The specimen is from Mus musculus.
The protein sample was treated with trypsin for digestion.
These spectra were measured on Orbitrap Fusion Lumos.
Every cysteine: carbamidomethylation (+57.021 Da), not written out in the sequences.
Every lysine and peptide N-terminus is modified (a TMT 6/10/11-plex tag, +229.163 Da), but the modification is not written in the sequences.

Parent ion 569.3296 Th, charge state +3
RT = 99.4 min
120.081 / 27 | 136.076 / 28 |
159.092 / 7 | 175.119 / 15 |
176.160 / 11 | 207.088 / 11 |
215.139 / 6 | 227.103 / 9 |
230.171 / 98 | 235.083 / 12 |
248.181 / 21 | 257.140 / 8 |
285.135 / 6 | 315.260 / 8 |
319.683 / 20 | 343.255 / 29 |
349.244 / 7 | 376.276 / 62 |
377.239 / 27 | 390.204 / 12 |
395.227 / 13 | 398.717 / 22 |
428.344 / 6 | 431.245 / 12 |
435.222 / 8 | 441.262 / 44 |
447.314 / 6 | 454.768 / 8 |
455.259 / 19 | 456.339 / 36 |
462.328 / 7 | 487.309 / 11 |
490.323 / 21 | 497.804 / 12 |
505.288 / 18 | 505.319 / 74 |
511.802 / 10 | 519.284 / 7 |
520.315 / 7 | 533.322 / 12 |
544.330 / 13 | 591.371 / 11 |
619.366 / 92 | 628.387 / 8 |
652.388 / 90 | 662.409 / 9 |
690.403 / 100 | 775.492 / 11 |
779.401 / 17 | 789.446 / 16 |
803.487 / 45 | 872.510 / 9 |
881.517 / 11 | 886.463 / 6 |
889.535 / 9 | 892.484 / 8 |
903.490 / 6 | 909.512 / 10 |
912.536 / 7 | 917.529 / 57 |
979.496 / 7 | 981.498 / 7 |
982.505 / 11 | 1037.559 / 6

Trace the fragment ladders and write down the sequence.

The precursor at m/z 569.3296 with charge 3+ has a neutral mass of 1704.967 Da.

y series, C-terminal residue first, counted from water plus a proton (19.018):
y1 376.276: +357.258 = K(+229.16)
y2 505.319: +129.043 = E
y3 652.388: +147.069 = F
y4 789.446: +137.058 = H
y5 903.490: +114.044 = N
From the end of the y ladder to the whole peptide (MH+): 802.48 = residues left unassigned

The b-ion series, read from the N-terminus, with a start of 1.007 (one proton):
b1 377.239: +376.232 = F with the terminal +229.16
b2 490.323: +113.084 = L/I
b3 619.366: +129.043 = E
b4 690.403: +71.037 = A
b5 803.487: +113.084 = L/I
b6 917.529: +114.042 = N

Result: FLEALNHFEK, 1704.960 Da (calculated). The ladders do not distinguish L from I.

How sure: 99%
Marked peaks:
* 120.081 = imm(F)
* 230.171 = cleaved tag
* 257.140 = internal-HF-CO
* 285.135 = internal-HF
* 349.244 = a1
* 376.276 = y1
* 377.239 = b1
* 395.227 = y4++
* 462.328 = a2
* 487.309 = y2-H2O
* 490.323 = b2
* 505.319 = y2
* 519.284 = b7-NH3++
* 591.371 = a3
* 619.366 = b3
* 652.388 = y3
* 662.409 = a4
* 690.403 = b4
* 775.492 = a5
* 789.446 = y4
* 803.487 = b5
* 886.463 = y5-NH3
* 889.535 = a6
* 903.490 = y5
* 917.529 = b6
* 1037.559 = b7-NH3